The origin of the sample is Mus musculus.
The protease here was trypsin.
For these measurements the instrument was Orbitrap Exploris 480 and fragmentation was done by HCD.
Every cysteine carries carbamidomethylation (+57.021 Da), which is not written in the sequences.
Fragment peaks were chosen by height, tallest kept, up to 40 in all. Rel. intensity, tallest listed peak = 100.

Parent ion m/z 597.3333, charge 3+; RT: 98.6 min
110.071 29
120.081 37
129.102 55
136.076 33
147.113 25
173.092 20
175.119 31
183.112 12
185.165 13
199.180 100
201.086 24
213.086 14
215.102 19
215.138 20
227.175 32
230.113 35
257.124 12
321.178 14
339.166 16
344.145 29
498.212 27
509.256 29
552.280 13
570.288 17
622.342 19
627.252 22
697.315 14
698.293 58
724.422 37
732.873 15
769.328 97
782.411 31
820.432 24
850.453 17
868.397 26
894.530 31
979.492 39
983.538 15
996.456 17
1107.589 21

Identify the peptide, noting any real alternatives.
IIVDELKQ[Deamidated]EVISTSSK [firm]

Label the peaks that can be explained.
199.180  a2
129.102  y1-H2O
979.492  y9
227.175  b2
782.411  y14++
509.256  y5
344.145  internal VDE
147.113  y1
1107.589  y10
622.342  y6
850.453  y8
732.873  y13++
321.178  y3

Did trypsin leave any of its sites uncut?
Uncut after K7; total 1.

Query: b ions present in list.
b2.

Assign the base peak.
The ion a2 accounts for m/z 199.180: the first 2 residues (II), charge 1+, minus CO.